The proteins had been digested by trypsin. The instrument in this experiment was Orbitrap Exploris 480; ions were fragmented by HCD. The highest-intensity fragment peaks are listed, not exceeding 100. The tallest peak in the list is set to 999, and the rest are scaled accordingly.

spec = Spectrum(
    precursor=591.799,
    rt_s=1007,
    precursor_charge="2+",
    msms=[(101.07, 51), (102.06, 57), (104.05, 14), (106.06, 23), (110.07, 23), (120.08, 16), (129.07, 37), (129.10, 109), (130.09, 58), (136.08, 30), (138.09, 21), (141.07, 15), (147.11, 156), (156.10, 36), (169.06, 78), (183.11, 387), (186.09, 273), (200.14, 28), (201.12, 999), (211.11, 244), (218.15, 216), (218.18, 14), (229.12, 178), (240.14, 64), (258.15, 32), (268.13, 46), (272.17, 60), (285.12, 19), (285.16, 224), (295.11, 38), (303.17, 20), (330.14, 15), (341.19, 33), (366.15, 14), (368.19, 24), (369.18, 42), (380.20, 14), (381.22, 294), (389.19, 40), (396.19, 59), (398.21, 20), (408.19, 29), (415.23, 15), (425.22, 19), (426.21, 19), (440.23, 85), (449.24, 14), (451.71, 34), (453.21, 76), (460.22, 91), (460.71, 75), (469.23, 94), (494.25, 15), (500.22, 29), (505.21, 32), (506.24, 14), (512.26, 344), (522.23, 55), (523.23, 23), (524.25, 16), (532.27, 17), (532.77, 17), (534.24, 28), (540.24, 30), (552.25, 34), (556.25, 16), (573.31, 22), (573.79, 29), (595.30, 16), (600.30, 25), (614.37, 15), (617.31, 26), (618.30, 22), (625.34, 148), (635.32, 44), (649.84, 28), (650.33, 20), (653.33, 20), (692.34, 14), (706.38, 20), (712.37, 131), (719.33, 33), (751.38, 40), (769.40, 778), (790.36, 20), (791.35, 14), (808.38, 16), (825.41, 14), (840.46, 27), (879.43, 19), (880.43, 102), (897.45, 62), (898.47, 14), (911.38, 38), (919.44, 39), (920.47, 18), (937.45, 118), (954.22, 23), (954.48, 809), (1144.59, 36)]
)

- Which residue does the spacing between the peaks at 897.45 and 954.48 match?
  It works out to 57.03, which fits glycine (G) (residue mass 57.02).

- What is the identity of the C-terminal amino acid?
  K, lysine.

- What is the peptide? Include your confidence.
  EVGQGSIMYAK (prob. 99%)

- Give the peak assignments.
  101.07 [Imm-Q]; 102.06 [a1]; 104.05 [Imm-M]; 129.10 [y1-H2O]; 130.09 [y1-NH3]; 136.08 [Imm-Y]; 147.11 [y1]; 186.09 [int. GQ]; 200.14 [y2-H2O]; 201.12 [a2]; 211.11 [b2-H2O]; 218.15 [y2]; 229.12 [b2]; 258.15 [a3]; 268.13 [b3-H2O]; 285.16 [int. VGQ]; 330.14 [int. GQGS]; 366.15 [int. MYA]; 381.22 [y3]; 389.19 [int. GSIM]; 396.19 [b4-H2O]; 440.23 [y8-H2O++]; 449.24 [y8++]; 453.21 [b5-H2O]; 469.23 [y9-NH3++]; 494.25 [y4-H2O]; 512.26 [y4]; 540.24 [b6-H2O]; 625.34 [y5]; 653.33 [b7-H2O]; 712.37 [y6]; 751.38 [y7-H2O]; 769.40 [y7]; 880.43 [y8-NH3]; 897.45 [y8]; 937.45 [y9-NH3]; 954.48 [y9]

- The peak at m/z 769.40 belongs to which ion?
  The ion y7 gives the peak at m/z 769.40; it corresponds to the last 7 residues (GSIMYAK), charge 1+.

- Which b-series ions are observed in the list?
  b2.

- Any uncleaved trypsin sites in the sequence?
  There are none.

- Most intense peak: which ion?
  m/z 201.12, ion a2, the first 2 residues (EV), charge 1+, minus CO.